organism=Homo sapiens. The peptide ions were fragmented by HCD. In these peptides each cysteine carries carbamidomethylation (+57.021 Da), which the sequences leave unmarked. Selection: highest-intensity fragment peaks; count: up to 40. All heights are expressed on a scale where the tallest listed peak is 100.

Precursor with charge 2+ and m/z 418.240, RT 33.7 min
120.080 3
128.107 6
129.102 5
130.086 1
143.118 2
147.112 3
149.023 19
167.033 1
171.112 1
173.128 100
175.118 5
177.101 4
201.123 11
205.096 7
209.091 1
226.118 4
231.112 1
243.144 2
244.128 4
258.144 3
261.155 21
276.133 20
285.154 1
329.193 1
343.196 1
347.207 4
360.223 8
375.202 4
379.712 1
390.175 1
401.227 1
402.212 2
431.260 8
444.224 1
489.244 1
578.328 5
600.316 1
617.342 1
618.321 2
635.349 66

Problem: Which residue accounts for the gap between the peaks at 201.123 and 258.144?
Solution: Gap of 57.021 observed, consistent with residue mass 57.021 for glycine (G).

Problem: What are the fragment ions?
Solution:
- 147.112: y1 +K
- 261.155: y2 +N
- 360.223: y3 +V
- 431.260: y4 +A
- 578.328: y5 +F
- 635.349: y6 +G
- 201.123: b2 +SI
- 258.144: b3 +G
- 129.102: y1-H2O
- 130.086: y1-NH3
- 243.144: y2-H2O
- 244.128: y2-NH3
- 343.196: y3-NH3
- 618.321: y6-NH3
- 173.128: a2
- 143.118: int. IG-CO
- 171.112: int. IG
- 177.101: int. GF-CO
- 205.096: int. GF
- 276.133: int. GFA
- 285.154: int. AVN
- 375.202: int. GFAV
- 120.080: immonium F

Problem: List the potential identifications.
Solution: SIGFAVNK
Probability correct: 90%
Runners-up: none found

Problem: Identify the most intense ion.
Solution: m/z 173.128 is labelled a2, which refers to the first 2 residues (SI), charge 1+, minus CO.

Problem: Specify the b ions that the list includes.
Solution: b2 and b3.

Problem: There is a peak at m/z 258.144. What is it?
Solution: At m/z 258.144 the ion is b3, which denotes the first 3 residues (SIG), charge 1+.